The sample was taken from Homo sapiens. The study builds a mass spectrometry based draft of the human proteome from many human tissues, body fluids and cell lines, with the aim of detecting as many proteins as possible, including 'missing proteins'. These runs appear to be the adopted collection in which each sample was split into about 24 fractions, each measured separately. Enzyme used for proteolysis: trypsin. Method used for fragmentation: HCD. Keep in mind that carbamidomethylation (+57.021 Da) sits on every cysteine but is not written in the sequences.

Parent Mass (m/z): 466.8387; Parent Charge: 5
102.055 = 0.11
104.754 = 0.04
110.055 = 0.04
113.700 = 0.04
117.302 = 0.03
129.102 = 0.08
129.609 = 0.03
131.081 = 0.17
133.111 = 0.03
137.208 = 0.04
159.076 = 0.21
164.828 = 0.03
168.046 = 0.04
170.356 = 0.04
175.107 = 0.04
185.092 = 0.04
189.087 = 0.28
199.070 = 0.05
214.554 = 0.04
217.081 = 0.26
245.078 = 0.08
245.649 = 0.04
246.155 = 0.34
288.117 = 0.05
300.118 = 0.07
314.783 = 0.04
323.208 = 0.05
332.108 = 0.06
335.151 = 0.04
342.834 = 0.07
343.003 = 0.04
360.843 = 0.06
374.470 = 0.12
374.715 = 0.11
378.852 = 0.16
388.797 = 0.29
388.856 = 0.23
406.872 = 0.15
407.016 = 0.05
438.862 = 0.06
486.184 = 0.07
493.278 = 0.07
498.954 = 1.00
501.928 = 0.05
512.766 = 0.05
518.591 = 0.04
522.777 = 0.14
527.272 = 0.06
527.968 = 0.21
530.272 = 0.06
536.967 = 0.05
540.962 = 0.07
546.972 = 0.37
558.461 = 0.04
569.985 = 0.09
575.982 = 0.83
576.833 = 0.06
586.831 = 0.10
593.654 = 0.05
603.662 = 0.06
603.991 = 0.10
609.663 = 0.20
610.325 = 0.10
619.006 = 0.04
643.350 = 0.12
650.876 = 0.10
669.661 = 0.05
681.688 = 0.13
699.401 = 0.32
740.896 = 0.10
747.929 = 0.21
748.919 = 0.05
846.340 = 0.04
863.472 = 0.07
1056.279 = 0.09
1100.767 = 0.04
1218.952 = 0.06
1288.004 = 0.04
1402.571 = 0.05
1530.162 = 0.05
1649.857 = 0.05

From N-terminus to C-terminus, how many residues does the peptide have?
Its length is 23 residues.

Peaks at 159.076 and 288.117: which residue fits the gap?
The interval measures 129.041 and matches glutamate (E), residue mass 129.043.

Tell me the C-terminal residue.
That is arginine (R).

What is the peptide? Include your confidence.
ASEDTTSGSPPKKSSAGPKRDAR (confidence 0.99)

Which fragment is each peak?
498.954 is y14+++; 575.982 is y17+++; 546.972 is y16+++; 246.155 is y2; 699.401 is y13++; 189.087 is int(TS); 217.081 is int(SE); 159.076 is b2; 747.929 is y14++; 527.968 is y15+++; 609.663 is y18+++; 131.081 is a2; 522.777 is y10++; 681.688 is y20+++; 643.350 is y19+++; 102.055 is E immonium; 650.876 is y12++; 586.831 is y11++; 245.078 is int(ED); 863.472 is y17++; 486.184 is b5-H2O; 332.108 is int(SED); 288.117 is b3; 199.070 is int(SE-H2O); 323.208 is int(PPK); 185.092 is int(SP)